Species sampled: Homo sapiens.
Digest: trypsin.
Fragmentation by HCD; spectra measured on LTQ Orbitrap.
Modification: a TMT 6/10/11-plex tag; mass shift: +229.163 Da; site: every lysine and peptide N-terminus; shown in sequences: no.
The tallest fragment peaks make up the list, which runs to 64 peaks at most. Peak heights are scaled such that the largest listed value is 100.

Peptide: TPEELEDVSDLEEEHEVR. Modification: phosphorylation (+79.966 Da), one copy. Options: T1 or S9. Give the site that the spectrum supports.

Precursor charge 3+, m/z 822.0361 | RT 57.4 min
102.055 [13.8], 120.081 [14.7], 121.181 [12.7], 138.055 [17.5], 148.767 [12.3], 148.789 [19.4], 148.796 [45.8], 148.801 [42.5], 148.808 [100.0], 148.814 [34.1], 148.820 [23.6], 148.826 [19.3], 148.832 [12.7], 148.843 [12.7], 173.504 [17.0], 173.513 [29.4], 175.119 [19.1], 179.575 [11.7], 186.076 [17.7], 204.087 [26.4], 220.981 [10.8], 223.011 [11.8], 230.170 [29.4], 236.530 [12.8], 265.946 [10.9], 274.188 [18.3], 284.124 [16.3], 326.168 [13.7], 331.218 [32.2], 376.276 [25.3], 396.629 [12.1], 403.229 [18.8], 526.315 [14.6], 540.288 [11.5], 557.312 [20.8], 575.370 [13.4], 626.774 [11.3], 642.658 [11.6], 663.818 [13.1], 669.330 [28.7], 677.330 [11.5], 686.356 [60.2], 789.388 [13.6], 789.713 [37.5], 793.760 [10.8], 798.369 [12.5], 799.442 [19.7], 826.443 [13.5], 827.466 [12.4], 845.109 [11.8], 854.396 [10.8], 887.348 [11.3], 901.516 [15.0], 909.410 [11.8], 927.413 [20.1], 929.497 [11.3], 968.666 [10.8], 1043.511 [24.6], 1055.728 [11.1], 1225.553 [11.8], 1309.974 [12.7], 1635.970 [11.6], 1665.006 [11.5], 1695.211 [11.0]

On the basis of b1 at 331.218, b4 at 686.356 and b7 at 1043.511, the site that fits is S9, not T1. With the modification at S9, the peptide reads TPEELEDVS(ph)DLEEEHEVR.

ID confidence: 99%
Explained peaks:
  102.055 imm(E)
  175.119 y1
  230.170 tag ion
  274.188 y2
  326.168 y5-H2O++
  331.218 b1
  403.229 y3
  540.288 y4
  557.312 b3
  669.330 y5
  686.356 b4
  789.388 parent-H3PO4+++
  798.369 y6
  799.442 b5
  909.410 y7-H2O
  927.413 y7
  1043.511 b7